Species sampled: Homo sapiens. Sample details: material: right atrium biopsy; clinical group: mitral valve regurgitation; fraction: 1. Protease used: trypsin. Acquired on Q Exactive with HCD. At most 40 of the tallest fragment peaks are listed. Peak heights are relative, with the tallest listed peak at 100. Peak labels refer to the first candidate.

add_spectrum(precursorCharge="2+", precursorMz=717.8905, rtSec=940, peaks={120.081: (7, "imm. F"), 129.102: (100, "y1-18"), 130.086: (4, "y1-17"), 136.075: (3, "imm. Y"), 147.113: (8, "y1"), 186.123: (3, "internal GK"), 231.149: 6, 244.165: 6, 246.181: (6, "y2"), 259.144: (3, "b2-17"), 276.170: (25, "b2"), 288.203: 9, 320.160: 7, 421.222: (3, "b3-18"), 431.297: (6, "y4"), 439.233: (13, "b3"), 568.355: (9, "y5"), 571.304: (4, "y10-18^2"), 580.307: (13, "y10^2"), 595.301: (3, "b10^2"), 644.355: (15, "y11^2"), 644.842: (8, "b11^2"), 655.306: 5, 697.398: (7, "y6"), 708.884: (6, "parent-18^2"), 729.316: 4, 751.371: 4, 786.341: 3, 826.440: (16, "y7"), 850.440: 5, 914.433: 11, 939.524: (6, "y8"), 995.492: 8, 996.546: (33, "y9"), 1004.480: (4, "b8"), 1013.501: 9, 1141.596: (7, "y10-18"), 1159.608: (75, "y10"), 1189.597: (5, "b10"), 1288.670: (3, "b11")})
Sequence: FKYGIEEHGKVK (0.99)
Modifications: none | Monoisotopic mass: 1433.7667 Da | Explained intensity: 84% | Backbone bonds with an ion: 10 of 11 | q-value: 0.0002 | Protein match: Gap junction alpha-1 protein (GJA1, P17302) | Organism: Homo sapiens | Observed mass: 1433.766 Da